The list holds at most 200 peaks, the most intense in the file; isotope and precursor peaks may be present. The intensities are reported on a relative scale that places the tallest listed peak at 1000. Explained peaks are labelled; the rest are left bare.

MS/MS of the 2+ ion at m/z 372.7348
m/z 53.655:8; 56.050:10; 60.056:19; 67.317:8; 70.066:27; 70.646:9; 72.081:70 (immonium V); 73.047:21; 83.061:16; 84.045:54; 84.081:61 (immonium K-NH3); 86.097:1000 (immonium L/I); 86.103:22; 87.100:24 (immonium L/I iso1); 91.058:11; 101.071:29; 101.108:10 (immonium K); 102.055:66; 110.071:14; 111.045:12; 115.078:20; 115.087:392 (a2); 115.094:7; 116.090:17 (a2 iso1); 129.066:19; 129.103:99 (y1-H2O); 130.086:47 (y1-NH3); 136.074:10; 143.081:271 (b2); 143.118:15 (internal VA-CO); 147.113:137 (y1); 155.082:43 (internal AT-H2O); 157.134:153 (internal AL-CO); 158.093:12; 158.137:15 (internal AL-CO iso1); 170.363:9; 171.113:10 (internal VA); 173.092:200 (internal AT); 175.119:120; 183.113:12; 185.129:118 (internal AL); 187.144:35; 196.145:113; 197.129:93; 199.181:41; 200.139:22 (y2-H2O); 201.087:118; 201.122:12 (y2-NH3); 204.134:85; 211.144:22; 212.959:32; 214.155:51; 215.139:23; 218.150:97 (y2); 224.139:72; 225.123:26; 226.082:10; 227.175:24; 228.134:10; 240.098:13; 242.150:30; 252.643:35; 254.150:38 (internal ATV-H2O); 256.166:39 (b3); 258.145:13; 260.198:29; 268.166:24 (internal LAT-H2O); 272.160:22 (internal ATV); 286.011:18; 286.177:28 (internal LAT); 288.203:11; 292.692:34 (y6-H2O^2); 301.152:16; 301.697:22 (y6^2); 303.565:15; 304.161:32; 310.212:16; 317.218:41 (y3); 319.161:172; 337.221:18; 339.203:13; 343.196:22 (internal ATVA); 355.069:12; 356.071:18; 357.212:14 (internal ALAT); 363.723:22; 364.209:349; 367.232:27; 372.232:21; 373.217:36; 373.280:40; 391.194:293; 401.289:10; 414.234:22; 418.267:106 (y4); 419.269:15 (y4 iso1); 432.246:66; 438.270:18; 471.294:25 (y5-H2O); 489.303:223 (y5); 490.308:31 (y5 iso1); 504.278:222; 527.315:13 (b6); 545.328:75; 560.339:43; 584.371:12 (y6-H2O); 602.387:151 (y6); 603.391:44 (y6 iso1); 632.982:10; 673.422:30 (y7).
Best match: AALATVAK [0.99]
Elemental formula: C33H61N9O10 | Precursor mass error: +1.2 ppm | Source protein: Solute carrier family 13 (Sodium-dependent dicarboxylate transporter), member 3 (SLC13A3, A1A4I3) | Location: 2-9 | Protein's organism: Bos taurus | Order not shown by the fragments: none

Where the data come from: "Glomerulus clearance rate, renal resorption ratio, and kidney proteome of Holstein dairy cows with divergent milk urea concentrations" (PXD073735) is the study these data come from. In terms of species, the sample is from Bos taurus. Conditions of this sample: strain: German Holstein; material: kidney cortex and medulla; medium: total mixed ration, 15% crude protein. Peptides were generated by digestion with trypsin. Which instrument? Q Exactive HF.